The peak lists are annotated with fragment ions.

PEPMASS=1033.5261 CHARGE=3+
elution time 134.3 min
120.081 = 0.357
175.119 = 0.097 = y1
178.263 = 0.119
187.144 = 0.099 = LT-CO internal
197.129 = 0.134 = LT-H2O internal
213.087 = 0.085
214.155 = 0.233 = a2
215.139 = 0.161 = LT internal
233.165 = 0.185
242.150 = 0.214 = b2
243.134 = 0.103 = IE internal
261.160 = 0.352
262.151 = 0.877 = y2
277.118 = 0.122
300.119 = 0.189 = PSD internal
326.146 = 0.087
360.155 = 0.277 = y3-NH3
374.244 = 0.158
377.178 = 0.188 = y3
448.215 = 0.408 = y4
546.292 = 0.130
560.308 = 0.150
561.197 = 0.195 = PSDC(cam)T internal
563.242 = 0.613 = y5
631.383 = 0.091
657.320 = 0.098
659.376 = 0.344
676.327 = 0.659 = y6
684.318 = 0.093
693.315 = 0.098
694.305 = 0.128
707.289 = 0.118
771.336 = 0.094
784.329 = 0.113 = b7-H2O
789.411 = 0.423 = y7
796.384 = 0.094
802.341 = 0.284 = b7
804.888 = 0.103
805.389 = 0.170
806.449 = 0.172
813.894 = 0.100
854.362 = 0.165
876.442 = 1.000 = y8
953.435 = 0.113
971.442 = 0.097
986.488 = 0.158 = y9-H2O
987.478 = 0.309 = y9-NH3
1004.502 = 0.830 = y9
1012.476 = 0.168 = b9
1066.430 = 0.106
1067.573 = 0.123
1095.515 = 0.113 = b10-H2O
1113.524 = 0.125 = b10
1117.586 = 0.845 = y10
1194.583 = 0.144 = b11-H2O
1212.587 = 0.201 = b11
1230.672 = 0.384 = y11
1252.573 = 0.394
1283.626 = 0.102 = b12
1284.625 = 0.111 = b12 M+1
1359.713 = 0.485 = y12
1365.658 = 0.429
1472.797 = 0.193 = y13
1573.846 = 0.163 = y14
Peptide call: QLPSDC(cam)TPLTVANQTIEILQSLIDADSR 0.99
Modified residues: carbamidomethylation on C6 | Formula: C131H220N36O48S | Monoisotopic mass: 3097.5601 Da | Precursor error: -1.2 ppm | Bonds covered: 20 of 27 | Species: Saccharomyces cerevisiae | Neutral mass: 3097.556 Da | Residues the ladder does not order: Q1-L2, P3-T7, P8-L9, N13-Q14

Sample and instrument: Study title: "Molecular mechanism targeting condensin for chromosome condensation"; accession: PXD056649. organism=Saccharomyces cerevisiae. Purified proteins crosslinked with BS3 (or EDC/NHS), resolved by SDS-PAGE, bands reduced, alkylated, digested with GluC plus trypsin or trypsin only; EASY-Spray 50 cm C18 nanoLC, Orbitrap Fusion Lumos, high/high MS and MS2 in Orbitrap. Sample details: material: recombinant full-length Sgo1 with condensin holo-complex; treatment: BS3 crosslinking; extract: gel band, GluC then trypsin digest. The digestion used trypsin. The instrument used was Orbitrap Fusion Lumos.